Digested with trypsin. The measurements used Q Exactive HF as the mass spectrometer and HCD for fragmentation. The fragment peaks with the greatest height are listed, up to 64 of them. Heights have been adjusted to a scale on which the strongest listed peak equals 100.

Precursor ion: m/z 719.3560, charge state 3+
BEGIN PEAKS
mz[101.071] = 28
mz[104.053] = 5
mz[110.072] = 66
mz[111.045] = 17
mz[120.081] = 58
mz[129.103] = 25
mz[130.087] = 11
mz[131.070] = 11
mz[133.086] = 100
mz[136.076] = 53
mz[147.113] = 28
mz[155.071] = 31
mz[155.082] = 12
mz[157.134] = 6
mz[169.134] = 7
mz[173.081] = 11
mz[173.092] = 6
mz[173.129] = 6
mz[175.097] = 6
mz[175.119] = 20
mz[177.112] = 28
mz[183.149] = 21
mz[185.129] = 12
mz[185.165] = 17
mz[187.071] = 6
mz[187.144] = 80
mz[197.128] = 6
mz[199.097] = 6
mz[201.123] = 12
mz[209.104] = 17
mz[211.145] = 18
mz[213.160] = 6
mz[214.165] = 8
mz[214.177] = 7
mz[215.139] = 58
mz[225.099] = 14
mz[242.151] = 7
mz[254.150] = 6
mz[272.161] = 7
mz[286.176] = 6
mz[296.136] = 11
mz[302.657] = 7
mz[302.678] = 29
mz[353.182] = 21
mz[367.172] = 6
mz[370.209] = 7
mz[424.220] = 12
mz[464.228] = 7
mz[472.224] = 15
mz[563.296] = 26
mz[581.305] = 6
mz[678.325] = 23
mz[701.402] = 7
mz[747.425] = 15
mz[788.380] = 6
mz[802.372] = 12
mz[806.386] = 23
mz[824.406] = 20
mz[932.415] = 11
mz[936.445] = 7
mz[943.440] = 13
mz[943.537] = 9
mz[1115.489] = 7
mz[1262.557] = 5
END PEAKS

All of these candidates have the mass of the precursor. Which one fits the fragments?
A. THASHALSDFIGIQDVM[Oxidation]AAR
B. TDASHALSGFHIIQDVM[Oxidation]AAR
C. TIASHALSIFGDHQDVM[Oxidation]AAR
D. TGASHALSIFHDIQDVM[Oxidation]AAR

Answer: C
Matches among the b and y ions: 6 for A, 5 for B, 13 for C and 5 for D.

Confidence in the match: very high, 99%
Identified fragments:
- 187.144: a2
- 110.072: H immonium
- 215.139: b2
- 120.081: F immonium
- 101.071: Q immonium
- 563.296: y5
- 678.325: y6
- 806.386: y7
- 175.119: y1
- 472.224: y8^2+
- 943.440: y8
- 296.136: internal ASH
- 272.161: internal IAS
- 1115.489: y10
- 464.228: y4
- 367.172: internal ASHA
- 788.380: y14^2+
- 286.176: b3
- 197.128: b2-H2O
- 581.305: b6
- 254.150: internal IAS-H2O
- 1262.557: y11
- 104.053: M immonium